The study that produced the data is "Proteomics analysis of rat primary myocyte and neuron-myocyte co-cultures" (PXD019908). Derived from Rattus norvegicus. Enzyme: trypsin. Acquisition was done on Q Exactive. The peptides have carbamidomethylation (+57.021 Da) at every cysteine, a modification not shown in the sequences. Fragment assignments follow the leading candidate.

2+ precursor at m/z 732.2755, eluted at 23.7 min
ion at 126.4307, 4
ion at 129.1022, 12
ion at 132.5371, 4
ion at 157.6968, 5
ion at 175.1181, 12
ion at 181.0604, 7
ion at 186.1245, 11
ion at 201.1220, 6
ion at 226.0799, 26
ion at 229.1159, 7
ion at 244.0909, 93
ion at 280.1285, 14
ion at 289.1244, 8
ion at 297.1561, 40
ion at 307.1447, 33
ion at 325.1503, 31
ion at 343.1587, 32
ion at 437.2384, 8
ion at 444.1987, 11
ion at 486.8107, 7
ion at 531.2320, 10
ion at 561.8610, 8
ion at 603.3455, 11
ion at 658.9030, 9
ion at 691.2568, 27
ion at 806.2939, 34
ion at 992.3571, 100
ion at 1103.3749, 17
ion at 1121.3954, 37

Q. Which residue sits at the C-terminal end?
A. K (lysine).

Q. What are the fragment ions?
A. 307.1447 y2+ +CK, 444.1987 y3+ +H, 531.2320 y4+ +S, 691.2568 y5+ +C, 806.2939 y6+ +D, 992.3571 y8+ +GE, 1121.3954 y9+ +E, 244.0909 b2+ +EN, 343.1587 b3+ +V, 129.1022 y1-H2O+, 1103.3749 y9-H2O+, 226.0799 b2-H2O+, 325.1503 b3-H2O+, 201.1220 internal VE-CO, 229.1159 internal VE

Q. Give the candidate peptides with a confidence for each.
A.
1. ENVEGEDCSHCK 99%